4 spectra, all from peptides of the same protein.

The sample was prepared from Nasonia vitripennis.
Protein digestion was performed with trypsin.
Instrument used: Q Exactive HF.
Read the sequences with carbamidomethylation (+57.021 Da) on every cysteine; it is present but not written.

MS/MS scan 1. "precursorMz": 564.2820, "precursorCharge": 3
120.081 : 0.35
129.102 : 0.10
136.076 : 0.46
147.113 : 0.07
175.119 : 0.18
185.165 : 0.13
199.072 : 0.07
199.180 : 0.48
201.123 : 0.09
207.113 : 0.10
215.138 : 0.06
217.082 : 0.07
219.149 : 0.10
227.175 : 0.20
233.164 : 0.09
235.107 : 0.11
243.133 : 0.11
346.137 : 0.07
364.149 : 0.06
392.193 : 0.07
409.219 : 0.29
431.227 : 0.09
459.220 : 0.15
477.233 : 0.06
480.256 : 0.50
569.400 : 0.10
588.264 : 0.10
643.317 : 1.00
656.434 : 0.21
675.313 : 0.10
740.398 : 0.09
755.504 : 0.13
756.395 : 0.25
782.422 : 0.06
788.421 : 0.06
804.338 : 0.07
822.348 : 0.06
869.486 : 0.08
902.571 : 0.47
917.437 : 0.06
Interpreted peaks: 120.081 imm(F), 136.076 imm(Y), 175.119 y1, 199.072 b2-H2O, 207.113 int SF-CO, 215.138 int IE-CO, 217.082 b2, 235.107 int SF, 243.133 int IE, 346.137 b3-H2O, 364.149 b3, 392.193 y3-NH3, 409.219 y3, 459.220 b4-H2O, 477.233 b4, 480.256 y4, 588.264 b5-H2O, 643.317 y5, 756.395 y6, 804.338 b7-H2O, 822.348 b7, 869.486 y7
Proposed peptide: ESFIESELIYAYAR (confident)
Looks chimeric with: LIFVSPLVLK/2 at m/z 564.87, with 147.113 y1, 227.175 b2, 569.400 y5, 656.434 y6, 755.504 y7, 902.571 y8

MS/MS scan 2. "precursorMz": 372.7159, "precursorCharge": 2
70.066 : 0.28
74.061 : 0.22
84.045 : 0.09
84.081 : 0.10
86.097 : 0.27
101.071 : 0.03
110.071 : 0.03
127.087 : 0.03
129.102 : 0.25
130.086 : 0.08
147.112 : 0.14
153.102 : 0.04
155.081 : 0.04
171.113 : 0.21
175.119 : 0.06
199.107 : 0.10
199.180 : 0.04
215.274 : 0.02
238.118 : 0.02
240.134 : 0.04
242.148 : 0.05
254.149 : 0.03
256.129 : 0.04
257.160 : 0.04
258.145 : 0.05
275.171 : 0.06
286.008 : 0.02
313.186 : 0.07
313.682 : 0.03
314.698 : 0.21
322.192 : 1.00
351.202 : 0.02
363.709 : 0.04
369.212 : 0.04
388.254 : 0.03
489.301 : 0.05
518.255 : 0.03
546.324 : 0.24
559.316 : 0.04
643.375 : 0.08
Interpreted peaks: 70.066 imm(P), 74.061 a1, 84.045 imm(Q-NH3), 84.081 imm(K-NH3), 86.097 imm(L/I), 101.071 imm(Q), 127.087 int PG-CO, 129.102 y1-H2O, 130.086 y1-NH3, 147.112 y1, 155.081 int PG, 171.113 a2, 199.107 b2, 238.118 b3-H2O, 242.148 int IQ, 256.129 b3, 257.160 y2-H2O, 258.145 y2-NH3, 275.171 y2, 313.186 y6-H2O++, 313.682 y6-NH3++, 322.192 y6++, 363.709 parent-H2O++, 369.212 int PGTI, 388.254 y3, 489.301 y4, 546.324 y5, 643.375 y6
Proposed peptide: TPGTIQK (confident)

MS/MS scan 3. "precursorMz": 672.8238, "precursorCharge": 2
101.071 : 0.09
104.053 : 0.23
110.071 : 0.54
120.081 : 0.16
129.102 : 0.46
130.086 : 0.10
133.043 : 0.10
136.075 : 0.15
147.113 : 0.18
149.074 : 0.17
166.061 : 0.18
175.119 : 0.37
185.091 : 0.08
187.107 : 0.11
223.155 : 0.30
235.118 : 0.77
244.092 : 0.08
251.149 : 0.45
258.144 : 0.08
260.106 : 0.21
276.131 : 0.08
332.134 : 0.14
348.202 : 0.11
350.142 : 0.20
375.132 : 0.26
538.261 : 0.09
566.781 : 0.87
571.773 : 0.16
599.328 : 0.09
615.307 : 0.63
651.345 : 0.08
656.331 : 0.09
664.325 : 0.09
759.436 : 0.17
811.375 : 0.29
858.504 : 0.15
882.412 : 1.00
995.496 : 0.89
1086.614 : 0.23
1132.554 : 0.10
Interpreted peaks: 110.071 imm(H), 133.043 imm(C(cam)), 136.075 imm(Y), 175.119 y1, 185.091 a2, 223.155 int HL-CO, 235.118 int PH, 251.149 int HL, 332.134 b3-H2O, 348.202 int PHL, 350.142 b3, 538.261 y4, 566.781 y9++, 615.307 y10++, 651.345 y5, 811.375 y6, 882.412 y7, 995.496 y8, 1132.554 y9
Proposed peptide: DPHLACIAYER (confident)
Looks chimeric with: MQDLVDKLQQK/2 at m/z 673.36, with 147.113 y1, 260.106 b2, 375.132 b3, 759.436 y6, 858.504 y7, 1086.614 y9

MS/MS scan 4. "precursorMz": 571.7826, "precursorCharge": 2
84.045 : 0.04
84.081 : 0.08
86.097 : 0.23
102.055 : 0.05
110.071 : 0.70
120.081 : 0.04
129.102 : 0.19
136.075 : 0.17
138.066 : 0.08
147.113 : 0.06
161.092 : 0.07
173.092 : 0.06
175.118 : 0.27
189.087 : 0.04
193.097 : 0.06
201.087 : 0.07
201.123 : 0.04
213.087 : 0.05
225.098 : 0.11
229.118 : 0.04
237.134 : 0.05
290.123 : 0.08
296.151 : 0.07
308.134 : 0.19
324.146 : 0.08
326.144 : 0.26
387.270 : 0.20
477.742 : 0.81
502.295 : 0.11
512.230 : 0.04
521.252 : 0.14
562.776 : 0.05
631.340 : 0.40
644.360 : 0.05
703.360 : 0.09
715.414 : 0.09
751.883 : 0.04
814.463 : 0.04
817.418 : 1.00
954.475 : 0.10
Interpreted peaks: 84.045 imm(E-H2O), 86.097 imm(L/I), 102.055 imm(E), 110.071 imm(H), 161.092 a2, 175.118 y1, 189.087 b2, 201.123 int DL-CO, 225.098 int SH, 229.118 int DL, 296.151 int HW-CO, 308.134 b3-H2O, 324.146 int HW, 326.144 b3, 387.270 y3, 477.742 y7++, 502.295 y4, 562.776 parent-H2O++, 631.340 y5, 817.418 y6, 954.475 y7
Proposed peptide: TSHWEDLVR (confident)

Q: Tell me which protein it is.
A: Clathrin heavy chain (100114717, A0A7M7LK07).